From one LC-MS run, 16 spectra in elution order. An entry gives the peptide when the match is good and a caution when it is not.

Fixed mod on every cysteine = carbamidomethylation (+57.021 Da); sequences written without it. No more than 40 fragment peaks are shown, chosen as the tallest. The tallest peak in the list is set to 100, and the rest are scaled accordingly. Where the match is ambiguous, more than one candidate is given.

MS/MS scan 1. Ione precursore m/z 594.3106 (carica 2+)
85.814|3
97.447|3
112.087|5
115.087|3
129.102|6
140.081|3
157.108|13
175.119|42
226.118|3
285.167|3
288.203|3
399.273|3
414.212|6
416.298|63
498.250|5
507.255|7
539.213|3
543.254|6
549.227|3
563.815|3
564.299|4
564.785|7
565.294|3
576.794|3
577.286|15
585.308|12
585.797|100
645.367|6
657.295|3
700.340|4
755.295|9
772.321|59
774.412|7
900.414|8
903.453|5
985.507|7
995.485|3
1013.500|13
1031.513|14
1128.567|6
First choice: RQEENDKLR (near certain, 99%)
Fragment matches: R-17 immonium 112.087; y1-18 157.108; y1 175.119; b2 285.167; y2 288.203; y3-17 399.273; b3 414.212; y3 416.298; b8-18^2+ 498.250; b8^2+ 507.255; b4 543.254; precursor-18^2+ 585.308; precursor-17^2+ 585.797; y5 645.367; b5 657.295; b6-17 755.295; b6 772.321; y6 774.412; b7 900.414; y7 903.453; a8 985.507; b8-18 995.485; b8 1013.500; y8 1031.513

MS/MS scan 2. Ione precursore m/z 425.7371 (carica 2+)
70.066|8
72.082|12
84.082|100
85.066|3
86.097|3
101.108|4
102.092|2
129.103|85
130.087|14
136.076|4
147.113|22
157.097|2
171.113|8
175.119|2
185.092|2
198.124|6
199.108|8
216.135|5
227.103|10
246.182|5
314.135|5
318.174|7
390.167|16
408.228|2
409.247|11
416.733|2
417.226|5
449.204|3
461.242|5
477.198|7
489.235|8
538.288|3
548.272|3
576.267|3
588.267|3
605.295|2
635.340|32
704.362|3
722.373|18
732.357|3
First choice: KSPEYVK (near certain, 99%)
Fragment matches: P immonium 70.066; V immonium 72.082; K-17 immonium 84.082; a1 101.108; y1-18 129.103; y1-17 130.087; Y immonium 136.076; y1 147.113; b2-18 198.124; b2-17 199.108; b2 216.135; y2 246.182; internal-SPE 314.135; y5^2+ 318.174; internal-PEY 390.167; y3 409.247; precursor-18^2+ 416.733; precursor-17^2+ 417.226; internal-SPEY 477.198; internal-PEYV 489.235; y4 538.288; b5-17 588.267; b5 605.295; y5 635.340; b6 704.362; y6 722.373

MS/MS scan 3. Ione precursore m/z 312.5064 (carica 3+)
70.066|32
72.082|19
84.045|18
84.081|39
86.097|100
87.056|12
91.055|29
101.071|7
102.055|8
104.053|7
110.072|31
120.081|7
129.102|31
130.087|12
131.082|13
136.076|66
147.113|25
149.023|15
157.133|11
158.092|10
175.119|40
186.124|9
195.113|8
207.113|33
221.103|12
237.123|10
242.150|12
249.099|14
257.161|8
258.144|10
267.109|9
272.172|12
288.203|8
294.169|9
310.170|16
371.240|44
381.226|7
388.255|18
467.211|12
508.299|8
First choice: NAIEHPVR (very likely, 90%)
Fragment matches: P immonium 70.066; V immonium 72.082; E-18 immonium 84.045; L/I immonium 86.097; a1 87.056; E immonium 102.055; H immonium 110.072; a2 158.092; y1 175.119; y3^2+ 186.124; internal-EH-18 249.099; y2-17 257.161; internal-EH 267.109; y5-18^2+ 310.170; y3 371.240; y4 508.299

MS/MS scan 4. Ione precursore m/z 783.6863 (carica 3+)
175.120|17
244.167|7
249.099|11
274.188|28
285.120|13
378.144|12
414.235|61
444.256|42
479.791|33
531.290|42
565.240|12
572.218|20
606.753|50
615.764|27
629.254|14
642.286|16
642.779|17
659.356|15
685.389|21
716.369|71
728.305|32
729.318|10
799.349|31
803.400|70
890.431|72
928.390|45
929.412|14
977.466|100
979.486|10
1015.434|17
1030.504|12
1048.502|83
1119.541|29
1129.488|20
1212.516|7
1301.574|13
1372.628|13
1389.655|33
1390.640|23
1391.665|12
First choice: [Gln->pyro-Glu]-QHEGHGVAESNTAASSSGQSPATR (near certain, 99%)
Fragment matches: y1 175.120; b2 249.099; b3 378.144; y4 444.256; y5 531.290; b11^2+ 565.240; b5 572.218; b12-18^2+ 606.753; b12^2+ 615.764; b6 629.254; b13-18^2+ 642.286; y6 659.356; y7 716.369; b7 728.305; b8 799.349; y8 803.400; y9 890.431; b9 928.390; y10 977.466; b10 1015.434; y11-18 1030.504; y11 1048.502; y12 1119.541; b11 1129.488; b12-18 1212.516; b13 1301.574

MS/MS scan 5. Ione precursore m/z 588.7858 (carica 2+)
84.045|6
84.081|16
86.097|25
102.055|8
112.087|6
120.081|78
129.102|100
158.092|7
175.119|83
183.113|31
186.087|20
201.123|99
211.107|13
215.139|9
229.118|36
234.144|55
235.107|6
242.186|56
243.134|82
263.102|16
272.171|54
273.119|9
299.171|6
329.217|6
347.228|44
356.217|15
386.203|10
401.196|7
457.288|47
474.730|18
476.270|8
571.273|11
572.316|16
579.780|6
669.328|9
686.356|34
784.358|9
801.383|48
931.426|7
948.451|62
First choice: EVFDNDGKPR (near certain, 99%)
Fragment matches: E-18 immonium 84.045; K-17 immonium 84.081; a1 102.055; R-17 immonium 112.087; F immonium 120.081; y1-17 158.092; y1 175.119; a2 201.123; b2-18 211.107; b2 229.118; internal-FD-28 235.107; internal-FD 263.102; y2 272.171; y7^2+ 401.196; y4 457.288; y8^2+ 474.730; y5 572.316; precursor-18^2+ 579.780; y6-17 669.328; y6 686.356; y7-17 784.358; y7 801.383; y8-17 931.426; y8 948.451

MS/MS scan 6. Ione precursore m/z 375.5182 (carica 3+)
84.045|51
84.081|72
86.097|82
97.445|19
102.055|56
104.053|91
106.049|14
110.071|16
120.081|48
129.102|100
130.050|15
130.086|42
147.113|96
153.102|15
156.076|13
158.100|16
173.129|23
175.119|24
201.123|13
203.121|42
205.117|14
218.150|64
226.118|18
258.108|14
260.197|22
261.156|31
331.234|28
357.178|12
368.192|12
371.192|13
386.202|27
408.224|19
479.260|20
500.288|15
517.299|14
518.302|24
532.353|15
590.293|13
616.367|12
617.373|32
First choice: KQEMEAFNK (near certain, 99%)
Fragment matches: E-18 immonium 84.045; K-17 immonium 84.081; E immonium 102.055; M immonium 104.053; b2-18^2+ 120.081; y1-18 129.102; y1-17 130.086; y1 147.113; y2 261.156; b3-18 368.192; b3 386.202; y3 408.224; y4 479.260; y5-18 590.293

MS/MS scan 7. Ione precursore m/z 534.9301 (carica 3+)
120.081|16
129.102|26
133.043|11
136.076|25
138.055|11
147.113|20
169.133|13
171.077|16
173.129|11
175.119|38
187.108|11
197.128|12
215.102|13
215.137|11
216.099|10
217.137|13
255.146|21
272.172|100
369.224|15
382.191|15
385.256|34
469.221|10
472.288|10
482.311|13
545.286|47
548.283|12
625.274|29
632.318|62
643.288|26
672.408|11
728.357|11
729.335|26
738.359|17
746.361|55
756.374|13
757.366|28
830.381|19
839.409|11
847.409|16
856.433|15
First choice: LMHSSSLTNSCIPR (near certain, 99%)
Fragment matches: C(cam) immonium 133.043; y1 175.119; internal-LT-18 197.128; internal-LT 215.137; internal-TN 216.099; a2 217.137; y2-17 255.146; y2 272.172; b3 382.191; y3 385.256; b4 469.221; y4 545.286; b6-18 625.274; y5 632.318; b6 643.288; y6-18 728.357; y6-17 729.335; b7-18 738.359; y6 746.361; b7 756.374; y7-17 830.381; b8-18 839.409; y7 847.409

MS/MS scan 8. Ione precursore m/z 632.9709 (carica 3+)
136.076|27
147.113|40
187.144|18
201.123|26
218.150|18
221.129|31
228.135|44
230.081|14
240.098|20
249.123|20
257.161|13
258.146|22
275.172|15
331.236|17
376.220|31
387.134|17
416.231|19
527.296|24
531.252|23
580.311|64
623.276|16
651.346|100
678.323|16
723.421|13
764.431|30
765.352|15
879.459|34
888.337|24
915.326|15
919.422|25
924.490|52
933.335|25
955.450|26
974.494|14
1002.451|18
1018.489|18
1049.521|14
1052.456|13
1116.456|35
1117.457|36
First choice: QQM[Oxidation]EEKDLDIAGFTQK (very likely, 90%)
Fragment matches: y1 147.113; internal-FT-28 221.129; b2-17 240.098; internal-FT 249.123; y2-18 257.161; y2-17 258.146; y2 275.172; y3 376.220; b3-17 387.134; y5 580.311; y6 651.346; y7 764.431; y8 879.459; b7-17 888.337; b9-17 1116.456; b9-17 iso1 1117.457

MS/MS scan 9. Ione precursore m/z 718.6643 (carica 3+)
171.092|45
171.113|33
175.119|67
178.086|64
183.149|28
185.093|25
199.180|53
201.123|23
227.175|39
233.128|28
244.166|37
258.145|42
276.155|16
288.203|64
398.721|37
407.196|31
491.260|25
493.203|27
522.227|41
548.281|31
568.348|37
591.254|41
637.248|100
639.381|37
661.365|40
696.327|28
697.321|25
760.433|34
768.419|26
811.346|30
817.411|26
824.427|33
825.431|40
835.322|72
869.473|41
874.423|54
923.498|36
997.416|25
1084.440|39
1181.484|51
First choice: DPLGASYLGVPSDADSSSSSNK (very likely, 90%)
Fragment matches: a2 185.093; y12^2+ 591.254; y7 696.327; y8 811.346; b8 817.411; b9 874.423; y10 997.416; y11 1084.440; y12 1181.484

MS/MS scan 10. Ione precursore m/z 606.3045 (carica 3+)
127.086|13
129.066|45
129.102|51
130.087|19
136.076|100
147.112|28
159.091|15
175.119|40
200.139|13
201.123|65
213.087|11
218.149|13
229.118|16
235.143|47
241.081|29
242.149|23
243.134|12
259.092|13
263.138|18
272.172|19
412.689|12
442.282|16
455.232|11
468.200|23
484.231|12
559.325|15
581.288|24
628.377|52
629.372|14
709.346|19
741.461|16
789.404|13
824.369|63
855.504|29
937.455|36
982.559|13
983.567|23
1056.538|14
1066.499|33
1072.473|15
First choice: YVLQQLSNWQDAHSK (toss-up, 60%)
Fragment matches: y1-18 129.102; y1-17 130.087; Y immonium 136.076; y1 147.112; W immonium 159.091; a2 235.143; b2 263.138; y8-18^2+ 484.231; y9 1072.473

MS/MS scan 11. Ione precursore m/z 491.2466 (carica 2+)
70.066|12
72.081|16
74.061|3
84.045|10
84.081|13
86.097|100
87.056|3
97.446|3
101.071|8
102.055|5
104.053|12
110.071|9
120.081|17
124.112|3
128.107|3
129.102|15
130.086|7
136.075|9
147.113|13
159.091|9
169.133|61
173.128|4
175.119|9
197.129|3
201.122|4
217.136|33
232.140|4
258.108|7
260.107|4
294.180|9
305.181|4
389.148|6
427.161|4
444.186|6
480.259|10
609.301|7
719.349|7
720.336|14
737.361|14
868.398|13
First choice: LMQEWFK (near certain, 99%)
Fragment matches: E-18 immonium 84.045; K-17 immonium 84.081; L/I immonium 86.097; Q immonium 101.071; E immonium 102.055; M immonium 104.053; F immonium 120.081; y1-18 129.102; y1-17 130.086; y1 147.113; W immonium 159.091; a2 217.136; internal-QE 258.108; internal-MQ 260.107; y2 294.180; internal-MQE 389.148; internal-QEW 444.186; y3 480.259; y4 609.301; y5-18 719.349; y5-17 720.336; y5 737.361; y6 868.398

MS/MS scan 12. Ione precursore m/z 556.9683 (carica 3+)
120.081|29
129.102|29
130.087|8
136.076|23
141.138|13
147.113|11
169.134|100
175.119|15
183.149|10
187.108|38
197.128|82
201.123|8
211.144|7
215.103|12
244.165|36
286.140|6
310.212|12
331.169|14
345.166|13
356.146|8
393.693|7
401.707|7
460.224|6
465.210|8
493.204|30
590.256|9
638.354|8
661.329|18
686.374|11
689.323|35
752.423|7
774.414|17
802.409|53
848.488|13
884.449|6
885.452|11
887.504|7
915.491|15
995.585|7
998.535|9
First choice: DVAMKEPLVDIVDPK (near certain, 99%)
Fragment matches: y1-18 129.102; y1-17 130.087; y1 147.113; a2 187.108; b2 215.103; y2 244.165; b3 286.140; y6 686.374; b8 884.449; y9 995.585

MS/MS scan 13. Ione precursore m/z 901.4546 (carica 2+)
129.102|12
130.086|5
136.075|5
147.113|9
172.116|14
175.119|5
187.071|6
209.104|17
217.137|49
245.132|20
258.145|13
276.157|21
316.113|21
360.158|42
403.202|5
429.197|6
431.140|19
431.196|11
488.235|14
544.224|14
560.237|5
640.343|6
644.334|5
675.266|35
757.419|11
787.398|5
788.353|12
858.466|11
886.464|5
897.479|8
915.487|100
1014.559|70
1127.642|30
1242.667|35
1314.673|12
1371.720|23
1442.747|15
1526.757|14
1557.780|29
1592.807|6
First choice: MLDAEDIVGTLRPDEK (near certain, 99%)
Fragment matches: y1-18 129.102; y1-17 130.086; y1 147.113; internal-DA 187.071; a2 217.137; b2 245.132; y2-18 258.145; y2 276.157; internal-DAE 316.113; b3 360.158; a4 403.202; internal-LDAE 429.197; internal-DAED 431.140; b4 431.196; y4 488.235; b5 560.237; y5 644.334; b6 675.266; y6 757.419; b7 788.353; y7 858.466; y8-18 897.479; y8 915.487; y9 1014.559; y10 1127.642; y11 1242.667; b12 1314.673; y12 1371.720; y13 1442.747; b14 1526.757; y14 1557.780

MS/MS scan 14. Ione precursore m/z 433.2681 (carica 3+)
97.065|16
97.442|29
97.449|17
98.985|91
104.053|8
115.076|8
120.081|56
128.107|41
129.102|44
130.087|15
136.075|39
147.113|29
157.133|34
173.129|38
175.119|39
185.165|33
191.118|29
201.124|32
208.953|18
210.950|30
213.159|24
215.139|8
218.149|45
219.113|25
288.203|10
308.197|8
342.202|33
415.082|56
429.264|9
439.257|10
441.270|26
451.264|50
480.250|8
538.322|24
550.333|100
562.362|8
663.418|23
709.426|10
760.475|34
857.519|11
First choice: VLEVPPIVYLR (near certain, 99%)
Fragment matches: Y immonium 136.075; y1 175.119; a2 185.165; b2 213.159; y2 288.203; internal-PPI 308.197; b3 342.202; y7^2+ 429.264; internal-LEVP 439.257; b4 441.270; y3 451.264; b5 538.322; y4 550.333; y5 663.418; y6 760.475; y7 857.519

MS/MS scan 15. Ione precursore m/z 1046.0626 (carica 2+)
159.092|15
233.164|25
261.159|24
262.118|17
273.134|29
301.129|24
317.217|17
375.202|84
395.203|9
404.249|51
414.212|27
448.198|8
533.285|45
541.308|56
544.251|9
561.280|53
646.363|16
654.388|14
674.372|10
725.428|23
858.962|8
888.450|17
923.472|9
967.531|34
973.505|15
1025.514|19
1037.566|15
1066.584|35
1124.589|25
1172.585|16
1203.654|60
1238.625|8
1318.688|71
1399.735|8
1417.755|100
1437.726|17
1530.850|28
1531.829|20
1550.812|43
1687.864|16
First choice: LFNWIVDHVNQALHSAVK (near certain, 99%)
Fragment matches: W immonium 159.092; a2 233.164; b2 261.159; internal-FN 262.118; internal-NW-28 273.134; internal-NW 301.129; y3 317.217; b3 375.202; internal-HSAV 395.203; y4 404.249; internal-NWI 414.212; internal-FNW 448.198; a4 533.285; y5 541.308; b4-17 544.251; b4 561.280; y6 654.388; b5 674.372; y7 725.428; y15^2+ 858.962; b7 888.450; b16^2+ 923.472; y9 967.531; b8 1025.514; b9 1124.589; y11 1203.654; b10 1238.625; y12 1318.688; y13-18 1399.735; y13 1417.755; b12 1437.726; y14 1530.850; b13 1550.812; b14 1687.864

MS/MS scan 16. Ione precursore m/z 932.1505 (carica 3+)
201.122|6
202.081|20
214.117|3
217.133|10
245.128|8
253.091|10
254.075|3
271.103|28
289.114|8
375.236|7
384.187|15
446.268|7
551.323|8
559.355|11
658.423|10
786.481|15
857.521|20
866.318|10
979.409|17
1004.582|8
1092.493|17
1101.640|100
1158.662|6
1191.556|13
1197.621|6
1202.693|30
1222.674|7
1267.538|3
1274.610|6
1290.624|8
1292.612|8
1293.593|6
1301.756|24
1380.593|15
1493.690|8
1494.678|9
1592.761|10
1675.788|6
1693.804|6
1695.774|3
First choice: NSSLPSEQHGDDLIVTPFAQVLASLR (near certain, 99%)
Fragment matches: internal-SL 201.122; b2 202.081; internal-PF-28 217.133; internal-PF 245.128; b3-18 271.103; b3 289.114; y3 375.236; b4-18 384.187; y4 446.268; y10^2+ 551.323; y5 559.355; y6 658.423; y7 786.481; y8 857.521; y9 1004.582; y10 1101.640; y11 1202.693; b12 1267.538; y12 1301.756; b13 1380.593; b14 1493.690; b15 1592.761; b16-18 1675.788; b16 1693.804

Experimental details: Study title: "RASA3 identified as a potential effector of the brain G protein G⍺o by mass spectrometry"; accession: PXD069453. Sample: Mus musculus. Recorded for this sample: material: whole brain lysate immunoprecipitate; treatment: anti-Gαo IP, GDP; dose: 100 µM nucleotide; extract: gel plug in-gel tryptic digest. The digestion used trypsin. Instrument: Q Exactive Plus, HCD.